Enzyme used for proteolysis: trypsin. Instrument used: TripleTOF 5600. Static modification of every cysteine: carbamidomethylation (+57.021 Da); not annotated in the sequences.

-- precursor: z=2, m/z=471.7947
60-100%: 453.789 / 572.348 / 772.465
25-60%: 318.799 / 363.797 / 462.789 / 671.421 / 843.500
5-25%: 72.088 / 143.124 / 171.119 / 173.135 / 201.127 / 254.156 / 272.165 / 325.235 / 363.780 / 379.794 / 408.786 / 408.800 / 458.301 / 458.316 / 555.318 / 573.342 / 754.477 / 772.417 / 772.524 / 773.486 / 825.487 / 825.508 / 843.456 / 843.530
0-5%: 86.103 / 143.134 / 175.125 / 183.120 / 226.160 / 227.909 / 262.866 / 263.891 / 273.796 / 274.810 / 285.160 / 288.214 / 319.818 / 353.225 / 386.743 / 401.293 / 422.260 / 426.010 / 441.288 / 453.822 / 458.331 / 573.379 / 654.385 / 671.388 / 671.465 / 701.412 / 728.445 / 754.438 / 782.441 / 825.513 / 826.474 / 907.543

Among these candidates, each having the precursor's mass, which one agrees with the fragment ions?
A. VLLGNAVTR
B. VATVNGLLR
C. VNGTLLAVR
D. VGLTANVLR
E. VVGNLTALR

B: VATVNGLLR. Matched b and y ions: 3 for A, 12 for B, 4 for C, 5 for D and 5 for E.

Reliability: 0.99
Peak annotations: a2 143.124 | b2 171.119 | int(TV-CO) 173.135 | y1 175.125 | int(TV) 201.127 | b3-H2O 254.156 | b3 272.165 | int(NGL) 285.160 | y2 288.214 | b4-H2O 353.225 | y7++ 386.743 | y3 401.293 | y8++ 422.260 | y4-NH3 441.288 | y4 458.316 | p-H2O++ 462.789 | y5-NH3 555.318 | y5 572.348 | y5 isotope 573.342 | y6-NH3 654.385 | y6 671.421 | y7-H2O 754.438 | y7 772.465 | y8-H2O 825.487 | y8-NH3 826.474 | y8 843.500